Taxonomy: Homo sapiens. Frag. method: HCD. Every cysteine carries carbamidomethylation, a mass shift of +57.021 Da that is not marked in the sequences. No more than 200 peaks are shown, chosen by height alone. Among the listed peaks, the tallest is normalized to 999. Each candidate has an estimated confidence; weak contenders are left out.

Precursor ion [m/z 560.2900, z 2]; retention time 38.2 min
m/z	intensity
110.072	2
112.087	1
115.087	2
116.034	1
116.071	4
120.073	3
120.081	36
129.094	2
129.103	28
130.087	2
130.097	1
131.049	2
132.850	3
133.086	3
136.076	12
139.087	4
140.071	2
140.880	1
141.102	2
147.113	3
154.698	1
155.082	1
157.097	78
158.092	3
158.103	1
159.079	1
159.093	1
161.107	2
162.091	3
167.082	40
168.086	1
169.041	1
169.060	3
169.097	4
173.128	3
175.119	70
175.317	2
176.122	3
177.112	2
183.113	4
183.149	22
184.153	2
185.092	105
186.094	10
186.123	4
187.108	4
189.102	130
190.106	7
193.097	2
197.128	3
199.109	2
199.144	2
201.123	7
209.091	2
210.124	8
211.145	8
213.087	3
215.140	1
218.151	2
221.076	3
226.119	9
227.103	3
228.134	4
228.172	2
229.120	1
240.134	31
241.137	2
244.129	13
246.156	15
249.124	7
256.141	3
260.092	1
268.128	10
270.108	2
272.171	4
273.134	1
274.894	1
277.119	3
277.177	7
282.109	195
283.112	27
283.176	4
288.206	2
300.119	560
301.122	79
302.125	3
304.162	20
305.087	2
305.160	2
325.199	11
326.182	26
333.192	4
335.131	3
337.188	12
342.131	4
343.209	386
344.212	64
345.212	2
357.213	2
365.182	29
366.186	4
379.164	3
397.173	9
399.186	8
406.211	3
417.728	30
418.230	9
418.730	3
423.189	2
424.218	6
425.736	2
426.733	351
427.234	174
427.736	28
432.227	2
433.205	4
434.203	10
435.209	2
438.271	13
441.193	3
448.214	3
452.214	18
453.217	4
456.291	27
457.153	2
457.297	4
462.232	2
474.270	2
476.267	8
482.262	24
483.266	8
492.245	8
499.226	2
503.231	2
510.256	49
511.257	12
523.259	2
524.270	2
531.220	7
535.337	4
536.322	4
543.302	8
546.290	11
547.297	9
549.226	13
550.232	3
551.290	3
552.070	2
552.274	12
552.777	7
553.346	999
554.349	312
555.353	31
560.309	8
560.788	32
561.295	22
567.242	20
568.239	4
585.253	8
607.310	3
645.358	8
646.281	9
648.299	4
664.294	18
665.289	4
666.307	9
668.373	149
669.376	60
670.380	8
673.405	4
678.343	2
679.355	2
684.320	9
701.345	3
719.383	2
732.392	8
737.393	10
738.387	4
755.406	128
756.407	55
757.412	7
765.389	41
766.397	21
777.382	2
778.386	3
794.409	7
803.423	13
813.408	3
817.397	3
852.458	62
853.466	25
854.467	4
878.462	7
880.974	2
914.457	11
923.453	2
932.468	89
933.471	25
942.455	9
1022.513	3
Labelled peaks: 112.09 is immonium R-NH3 | 129.10 is GV-CO internal | 141.10 is PA-CO internal | 157.10 is GV internal | 158.09 is y1-NH3 | 158.10 is GV internal isotope | 167.08 is PS-H2O internal | 168.09 is PS-H2O internal isotope | 169.06 is b2 | 169.10 is PA internal | 175.12 is y1 | 176.12 is y1 isotope | 183.15 is PL-CO internal | 184.15 is PL-CO internal isotope | 185.09 is PS internal | 186.09 is PS internal isotope | 197.13 is VP internal | 211.15 is PL internal | 213.09 is DP internal | 240.13 is a3 | 241.14 is a3 isotope | 246.16 is y2 | 268.13 is b3 | 277.18 is y5++ | 282.11 is PSD-H2O internal | 283.11 is PSD-H2O internal isotope | 300.12 is PSD internal | 301.12 is PSD internal isotope | 302.13 is PSD internal 2nd isotope | 325.20 is y3-H2O | 326.18 is y3-NH3 | 337.19 is a4 | 343.21 is y3 | 344.21 is y3 isotope | 345.21 is y3 2nd isotope | 365.18 is b4 | 366.19 is b4 isotope | 397.17 is PSDP internal | 399.19 is VPSD internal | 417.73 is y8-H2O++ | 418.23 is y8-H2O++ isotope | 418.73 is y8-H2O++ 2nd isotope | 424.22 is a5 | 426.73 is y8++ | 427.23 is y8++ isotope | 427.74 is y8++ 2nd isotope | 434.20 is b5-H2O | 435.21 is b5-H2O isotope | 452.21 is b5 | 453.22 is b5 isotope | 456.29 is y4 | 457.30 is y4 isotope | 476.27 is y9++ | 510.26 is PSDPL internal | 511.26 is PSDPL internal isotope | 536.32 is y5-NH3 | 549.23 is b6-H2O | 550.23 is b6-H2O isotope | 551.29 is parent-H2O++ | 553.35 is y5 | 554.35 is y5 isotope | 555.35 is y5 2nd isotope | 567.24 is b6 | 607.31 is PSDPLP internal | 646.28 is b7-H2O | 664.29 is b7 | 668.37 is y6 | 669.38 is y6 isotope | 670.38 is y6 2nd isotope | 737.39 is y7-H2O | 755.41 is y7 | 756.41 is y7 isotope | 757.41 is y7 2nd isotope | 777.38 is b8 | 852.46 is y8 | 853.47 is y8 isotope | 854.47 is y8 2nd isotope
Hits:
  (-17.03)-QGVPSDPLPAR: 90%
Modifications: cyclisation to pyroglutamate on the N-terminus
Precursor mass error: -5.9 ppm
Cleavages seen: 9 of 10
From protein: Sorting nexin-15 (SNX15, Q9NRS6)
Precursor neutral mass: 1118.565 Da